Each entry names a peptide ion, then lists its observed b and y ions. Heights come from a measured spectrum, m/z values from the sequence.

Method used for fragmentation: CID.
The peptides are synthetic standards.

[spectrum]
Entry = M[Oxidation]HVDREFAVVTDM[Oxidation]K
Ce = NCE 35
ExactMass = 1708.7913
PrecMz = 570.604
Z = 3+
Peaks
(205.09 10) "y3 2+",
(250.10 9) "b4 2+",
(285.10 116) "b2",
(294.15 423) "y2",
(305.15 22) "y5 2+",
(328.15 24) "b5 2+",
(384.17 91) "b3",
(390.20 31) "y7 2+",
(392.67 61) "b6 2+",
(409.18 66) "y3",
(466.21 237) "b7 2+",
(499.20 126) "b4",
(501.73 820) "b8 2+",
(510.22 231) "y4",
(528.26 115) "y9 2+",
(551.26 1000) "b9 2+",
(600.80 186) "b10 2+",
(606.31 55) "y10 2+",
(609.29 374) "y5",
(651.32 122) "b11 2+",
(655.30 33) "b5",
(663.82 130) "y11 2+",
(708.36 558) "y6",
(708.83 558) "b12 2+",
(713.36 418) "y12 2+",
(779.40 119) "y7",
(781.89 74) "y13 2+",
(782.35 155) "b13 2+",
(784.34 55) "b6",
(926.47 24) "y8",
(931.41 39) "b7",
(1002.45 104) "b8",
(1055.51 11) "y9",
(1101.51 83) "b9",
(1200.58 10) "b10",
(1301.63 1) "b11",
(1425.70 1) "y12"

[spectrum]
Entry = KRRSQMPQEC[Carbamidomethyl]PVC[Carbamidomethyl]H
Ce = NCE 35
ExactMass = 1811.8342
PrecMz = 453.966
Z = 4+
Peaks
(143.11 1) "b2 2+",
(156.08 19) "y1",
(158.56 1) "y2 2+",
(219.47 1) "b5 3+",
(221.16 1) "b3 2+",
(256.62 3) "y4 2+",
(263.15 2) "b6 3+",
(264.67 1) "b4 2+",
(285.20 1) "b2",
(295.50 4) "b7 3+",
(316.11 31) "y2",
(328.70 6) "b5 2+",
(336.63 1) "y5 2+",
(415.18 42) "y3",
(434.54 729) "b10 3+",
(441.30 20) "b3",
(442.75 11) "b7 2+",
(466.90 25) "b11 3+",
(499.92 36) "b12 3+",
(510.22 6) "y12 3+",
(512.23 1000) "y4",
(528.34 6) "b4",
(553.26 25) "b13 3+",
(562.25 21) "y13 3+",
(571.30 290) "b9 2+",
(643.26 5) "y10 2+",
(651.31 92) "b10 2+",
(656.40 9) "b5",
(672.26 58) "y5",
(749.37 1) "b12 2+",
(764.83 3) "y12 2+",
(787.44 1) "b6",
(801.30 16) "y6",
(829.39 1) "b13 2+",
(884.49 1) "b7",
(929.36 1) "y7",
(1026.41 1) "y8",
(1301.62 1) "b10"

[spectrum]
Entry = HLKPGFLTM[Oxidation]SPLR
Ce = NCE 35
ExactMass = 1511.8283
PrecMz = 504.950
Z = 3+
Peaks
(175.12 99) "y1",
(190.13 2) "b3 2+",
(193.13 3) "y3 2+",
(236.65 6) "y4 2+",
(238.65 8) "b4 2+",
(251.15 335) "b2",
(267.16 15) "b5 2+",
(288.20 37) "y2",
(310.17 45) "y5 2+",
(340.70 203) "b6 2+",
(360.69 354) "y6 2+",
(379.25 87) "b3",
(385.26 315) "y3",
(397.24 494) "b7 2+",
(417.23 106) "y7 2+",
(447.76 276) "b8 2+",
(472.29 805) "y4",
(476.30 47) "b4",
(490.77 152) "y8 2+",
(519.28 16) "y9 2+",
(521.28 111) "b9 2+",
(533.32 73) "b5",
(564.80 151) "b10 2+",
(567.80 406) "y10 2+",
(613.32 95) "b11 2+",
(619.32 683) "y5",
(631.85 542) "y11 2+",
(669.87 140) "b12 2+",
(680.39 169) "b6",
(688.39 657) "y12 2+",
(720.37 1000) "y6",
(793.47 215) "b7",
(833.45 186) "y7",
(894.52 54) "b8",
(980.52 11) "y8",
(1037.54 20) "y9",
(1041.56 3) "b9",
(1128.59 1) "b10",
(1134.60 81) "y10",
(1225.64 2) "b11"

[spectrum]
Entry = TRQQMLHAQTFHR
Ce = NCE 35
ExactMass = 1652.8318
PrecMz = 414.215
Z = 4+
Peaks
(153.75 7) "y3 3+",
(156.59 109) "y2 2+",
(175.12 147) "y1",
(187.44 27) "y4 3+",
(193.61 37) "b3 2+",
(230.12 59) "y5 3+",
(230.13 59) "y3 2+",
(257.64 47) "b4 2+",
(258.16 120) "b2",
(299.49 256) "y7 3+",
(312.18 694) "y2",
(323.16 102) "b5 2+",
(337.18 115) "y8 3+",
(344.68 43) "y5 2+",
(379.70 88) "b6 2+",
(380.20 238) "y6 2+",
(380.86 144) "y9 3+",
(386.21 324) "b3",
(399.20 564) "b10 3+",
(423.55 42) "y10 3+",
(448.73 851) "y7 2+",
(459.25 218) "y3",
(466.23 43) "y11 3+",
(483.75 134) "b8 2+",
(493.91 90) "b12 3+",
(505.27 1000) "y8 2+",
(514.27 388) "b4",
(518.27 176) "y12 3+",
(547.78 414) "b9 2+",
(560.29 145) "y4",
(570.79 450) "y9 2+",
(598.30 493) "b10 2+",
(645.31 195) "b5",
(688.35 94) "y5",
(740.37 10) "b12 2+",
(758.40 108) "b6",
(759.39 162) "y6",
(895.46 6) "b7",
(896.45 11) "y7",
(966.49 15) "b8"

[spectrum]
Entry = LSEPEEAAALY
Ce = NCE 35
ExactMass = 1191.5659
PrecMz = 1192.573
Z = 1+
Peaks
(330.17 1) "b3",
(427.22 138) "b4",
(437.24 4) "y4",
(508.28 4) "y5",
(556.26 16) "b5",
(637.32 23) "y6",
(685.30 43) "b6",
(756.34 87) "b7",
(766.36 26) "y7",
(827.38 193) "b8",
(863.41 270) "y8",
(898.42 684) "b9",
(992.46 45) "y9",
(1011.50 1000) "b10",
(1079.49 3) "y10"

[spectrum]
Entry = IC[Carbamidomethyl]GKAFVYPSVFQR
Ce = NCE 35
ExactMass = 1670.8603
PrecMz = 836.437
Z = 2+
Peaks
(274.12 50) "b2",
(303.18 11) "y2",
(331.14 32) "b3",
(450.25 68) "y3",
(459.24 59) "b4",
(470.24 6) "b8 2+",
(498.27 13) "y8 2+",
(530.28 185) "b5",
(549.31 25) "y4",
(562.28 3) "b10 2+",
(571.80 3) "y9 2+",
(607.32 5) "y10 2+",
(611.82 2) "b11 2+",
(636.35 38) "y5",
(671.37 59) "y11 2+",
(677.34 178) "b6",
(685.35 7) "b12 2+",
(699.88 145) "y12 2+",
(733.40 793) "y6",
(749.38 24) "b13 2+",
(776.41 515) "b7",
(779.90 172) "y13 2+",
(896.46 1000) "y7",
(939.48 393) "b8",
(995.53 407) "y8",
(1036.53 26) "b9",
(1123.56 11) "b10",
(1142.60 491) "y9",
(1213.64 435) "y10",
(1222.63 55) "b11",
(1341.73 15) "y11",
(1369.70 11) "b12",
(1398.75 47) "y12",
(1497.76 28) "b13"

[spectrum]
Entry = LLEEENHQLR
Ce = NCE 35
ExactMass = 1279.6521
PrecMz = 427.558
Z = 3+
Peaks
(144.61 1) "y2 2+",
(175.12 7) "y1",
(227.18 120) "b2",
(277.16 2) "y4 2+",
(288.20 3) "y2",
(334.19 30) "y5 2+",
(356.22 14) "b3",
(398.71 32) "y6 2+",
(416.26 58) "y3",
(433.21 5) "b7 2+",
(463.23 61) "y7 2+",
(485.26 5) "b4",
(497.24 4) "b8 2+",
(527.75 1000) "y8 2+",
(553.32 4) "y4",
(553.78 4) "b9 2+",
(584.29 126) "y9 2+",
(614.30 5) "b5",
(667.36 6) "y5",
(796.41 1) "y6",
(865.41 1) "b7",
(925.45 1) "y7",
(1106.55 1) "b9"

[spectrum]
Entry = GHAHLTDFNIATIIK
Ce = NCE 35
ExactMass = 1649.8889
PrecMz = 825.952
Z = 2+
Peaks
(260.20 46) "y2",
(266.12 73) "b3",
(373.28 65) "y3",
(403.18 116) "b4",
(440.21 59) "b8 2+",
(460.28 70) "y8 2+",
(474.33 133) "y4",
(497.23 51) "b9 2+",
(516.27 280) "b5",
(545.37 143) "y5",
(553.77 139) "b10 2+",
(568.32 94) "y10 2+",
(589.29 141) "b11 2+",
(617.32 341) "b6",
(639.81 293) "b12 2+",
(658.45 104) "y6",
(693.39 255) "y12 2+",
(696.36 320) "b13 2+",
(728.91 792) "y13 2+",
(732.34 338) "b7",
(752.90 344) "b14 2+",
(772.49 187) "y7",
(797.44 431) "y14 2+",
(879.41 81) "b8",
(919.56 364) "y8",
(993.45 83) "b9",
(1034.59 325) "y9",
(1106.54 190) "b10",
(1135.64 1000) "y10",
(1177.57 137) "b11",
(1248.72 535) "y11",
(1278.62 77) "b12",
(1385.78 440) "y12",
(1391.71 132) "b13",
(1456.82 156) "y13",
(1504.79 87) "b14"

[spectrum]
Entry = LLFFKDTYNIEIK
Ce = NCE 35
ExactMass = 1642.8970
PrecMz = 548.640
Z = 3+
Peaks
(195.12 1) "y3 2+",
(227.18 74) "b2",
(251.67 1) "y4 2+",
(260.20 9) "y2",
(308.69 1) "y5 2+",
(325.21 1) "b5 2+",
(374.24 9) "b3",
(382.72 1) "b6 2+",
(389.24 6) "y3",
(390.22 3) "y6 2+",
(433.24 2) "b7 2+",
(440.74 1) "y7 2+",
(498.26 1) "y8 2+",
(502.32 9) "y4",
(514.78 9) "b8 2+",
(521.31 6) "b4",
(562.30 15) "y9 2+",
(571.80 3) "b9 2+",
(616.37 23) "y5",
(628.34 4) "b10 2+",
(635.84 39) "y10 2+",
(649.41 1) "b5",
(692.86 6) "b11 2+",
(709.37 1000) "y11 2+",
(764.43 1) "b6",
(765.91 52) "y12 2+",
(779.43 4) "y6",
(865.48 3) "b7",
(880.48 2) "y7",
(995.50 4) "y8",
(1028.55 2) "b8",
(1123.60 1) "y9",
(1142.59 2) "b9",
(1255.67 1) "b10"

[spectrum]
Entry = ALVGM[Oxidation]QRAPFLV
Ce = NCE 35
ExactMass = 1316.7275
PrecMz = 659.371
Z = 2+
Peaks
(185.13 1) "b2",
(231.17 33) "y2",
(284.20 13) "b3",
(341.22 4) "b4",
(378.24 6) "y3",
(422.23 6) "b8 2+",
(470.76 18) "b9 2+",
(475.29 269) "y4",
(488.25 29) "b5",
(489.27 17) "y8 2+",
(517.78 29) "y9 2+",
(544.29 408) "b10 2+",
(546.33 79) "y5",
(567.31 246) "y10 2+",
(600.83 1000) "b11 2+",
(616.31 21) "b6",
(623.85 9) "y11 2+",
(702.43 45) "y6",
(772.41 111) "b7",
(830.49 50) "y7",
(843.45 435) "b8",
(940.50 6) "b9",
(977.52 23) "y8",
(1034.55 120) "y9",
(1087.57 117) "b10",
(1133.61 21) "y10",
(1200.66 7) "b11"

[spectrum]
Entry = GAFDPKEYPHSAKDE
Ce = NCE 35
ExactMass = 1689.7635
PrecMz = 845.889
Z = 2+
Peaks
(263.09 24) "y2",
(276.13 5) "b3",
(373.18 5) "b7 2+",
(391.16 71) "b4",
(391.18 71) "y3",
(392.19 11) "y7 2+",
(454.71 1) "b8 2+",
(462.22 27) "y4",
(473.72 2) "y8 2+",
(488.21 7) "b5",
(503.24 7) "b9 2+",
(538.24 1) "y9 2+",
(549.25 64) "y5",
(571.77 18) "b10 2+",
(602.29 19) "y10 2+",
(615.28 38) "b11 2+",
(616.31 9) "b6",
(650.80 1000) "b12 2+",
(650.81 1000) "y11 2+",
(686.31 45) "y6",
(708.33 25) "y12 2+",
(714.85 146) "b13 2+",
(745.35 58) "b7",
(772.36 176) "b14 2+",
(781.86 53) "y13 2+",
(783.36 200) "y7",
(817.38 9) "y14 2+",
(908.41 114) "b8",
(946.43 95) "y8",
(1005.47 10) "b9",
(1075.47 70) "y9",
(1142.53 73) "b10",
(1203.56 13) "y10",
(1229.56 36) "b11",
(1300.60 206) "b12",
(1300.62 206) "y11",
(1415.64 9) "y12",
(1428.69 1) "b13",
(1562.71 1) "y13"

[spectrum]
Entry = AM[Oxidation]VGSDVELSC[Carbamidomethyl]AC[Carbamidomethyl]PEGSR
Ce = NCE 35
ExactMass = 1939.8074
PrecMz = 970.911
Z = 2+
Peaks
(318.15 35) "b3",
(319.17 111) "y3",
(375.17 21) "b4",
(448.22 20) "y4",
(462.20 25) "b5",
(512.20 7) "y9 2+",
(545.27 1000) "y5",
(577.23 83) "b6",
(633.27 10) "y11 2+",
(676.30 125) "b7",
(705.30 556) "y6",
(740.31 18) "y13 2+",
(776.34 292) "y7",
(805.34 185) "b8",
(861.87 316) "y16 2+",
(918.42 422) "b9",
(935.39 79) "y17 2+",
(936.37 598) "y8",
(1005.46 171) "b10",
(1023.40 934) "y9",
(1136.48 519) "y10",
(1165.49 92) "b11",
(1236.52 246) "b12",
(1265.52 604) "y11",
(1364.59 179) "y12",
(1396.55 492) "b13",
(1479.62 110) "y13",
(1493.61 10) "b14",
(1566.65 65) "y14",
(1622.65 84) "b15",
(1623.67 182) "y15",
(1679.67 12) "b16",
(1722.74 38) "y16",
(1766.70 42) "b17"

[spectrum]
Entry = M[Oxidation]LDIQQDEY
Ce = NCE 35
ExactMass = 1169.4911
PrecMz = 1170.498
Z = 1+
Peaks
(376.15 101) "b3",
(426.15 8) "y3",
(489.24 164) "b4",
(554.21 108) "y4",
(617.30 289) "b5",
(682.27 354) "y5",
(745.35 309) "b6",
(795.35 121) "y6",
(860.38 426) "b7",
(910.38 65) "y7",
(989.42 1000) "b8",
(1023.46 12) "y8"